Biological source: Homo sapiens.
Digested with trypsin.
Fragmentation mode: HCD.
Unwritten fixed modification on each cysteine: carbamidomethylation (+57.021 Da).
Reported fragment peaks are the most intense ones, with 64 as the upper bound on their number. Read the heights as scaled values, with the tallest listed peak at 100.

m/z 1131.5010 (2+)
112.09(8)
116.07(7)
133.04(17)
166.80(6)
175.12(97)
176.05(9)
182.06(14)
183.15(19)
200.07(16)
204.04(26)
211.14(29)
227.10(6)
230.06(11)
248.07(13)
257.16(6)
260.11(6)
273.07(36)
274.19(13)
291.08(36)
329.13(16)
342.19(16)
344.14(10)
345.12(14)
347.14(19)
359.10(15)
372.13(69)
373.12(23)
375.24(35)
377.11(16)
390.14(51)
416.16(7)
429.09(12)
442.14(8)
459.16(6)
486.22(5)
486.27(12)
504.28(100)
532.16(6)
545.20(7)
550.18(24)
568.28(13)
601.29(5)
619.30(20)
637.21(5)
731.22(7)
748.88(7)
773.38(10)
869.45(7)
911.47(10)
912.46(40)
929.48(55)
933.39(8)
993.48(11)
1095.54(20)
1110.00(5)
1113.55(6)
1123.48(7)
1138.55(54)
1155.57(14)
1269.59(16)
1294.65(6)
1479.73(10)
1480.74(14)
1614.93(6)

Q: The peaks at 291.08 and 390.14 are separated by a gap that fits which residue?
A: The spacing of 99.06 matches valine (V), whose residue mass is 99.07.

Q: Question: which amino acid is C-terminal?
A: Arginine, i.e. R.

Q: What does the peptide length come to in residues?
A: It contains 19 residues.

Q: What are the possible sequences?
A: [Carbamyl]-CSVCSEPIMPEPGRDETVR
Estimated probability: 99%
Runners-up: none

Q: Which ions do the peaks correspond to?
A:
  175.12 y1
  274.19 y2
  375.24 y3
  504.28 y4
  619.30 y5
  929.48 y8
  1155.57 y10
  748.88 y13++
  204.04 b1
  291.08 b2
  390.14 b3
  550.18 b4
  637.21 b5
  257.16 y2-NH3
  486.27 y4-H2O
  601.29 y5-H2O
  911.47 y8-H2O
  912.46 y8-NH3
  1138.55 y10-NH3
  1269.59 y11-NH3
  1479.73 y13-NH3
  273.07 b2-H2O
  372.13 b3-H2O
  532.16 b4-H2O
  176.05 a1
  183.15 internal-PI-CO
  211.14 internal-PI
  227.10 internal-EP
  230.06 internal-CS-H2O
  248.07 internal-CS
  260.11 internal-VC
  329.13 internal-SVC-H2O
  342.19 internal-PIM
  347.14 internal-SVC
  359.10 internal-CSE-H2O
  377.11 internal-CSE
  568.28 internal-PIMPE
  112.09 R-NH3 immonium
  133.04 C(cam) immonium
  1480.74 y13-NH3 13C